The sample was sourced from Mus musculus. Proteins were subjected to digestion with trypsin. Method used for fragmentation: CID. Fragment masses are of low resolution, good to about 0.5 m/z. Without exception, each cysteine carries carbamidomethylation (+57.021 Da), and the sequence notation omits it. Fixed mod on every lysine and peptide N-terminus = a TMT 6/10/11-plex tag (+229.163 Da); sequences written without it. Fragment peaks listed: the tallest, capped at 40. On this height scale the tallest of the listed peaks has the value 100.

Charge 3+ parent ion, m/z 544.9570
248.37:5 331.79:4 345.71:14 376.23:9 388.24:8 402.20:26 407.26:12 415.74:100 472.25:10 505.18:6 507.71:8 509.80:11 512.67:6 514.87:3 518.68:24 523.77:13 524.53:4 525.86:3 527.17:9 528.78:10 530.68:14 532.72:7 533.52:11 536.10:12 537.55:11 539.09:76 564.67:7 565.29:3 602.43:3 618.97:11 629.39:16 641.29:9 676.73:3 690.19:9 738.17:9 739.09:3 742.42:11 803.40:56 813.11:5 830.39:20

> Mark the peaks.
y5^2+ = 415.74; prec-18^3+ = 539.09; b4 = 803.40; b4^2+ = 402.20; y5 = 830.39; b8^2+ = 629.39; b3^2+ = 345.71; y6^2+ = 472.25; b2 = 527.17; y1 = 376.23; b3 = 690.19; b6^2+ = 507.71; b7^2+ = 564.67; y2 = 505.18

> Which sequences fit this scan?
{"HCYLPNNEK": "confident, 99%"}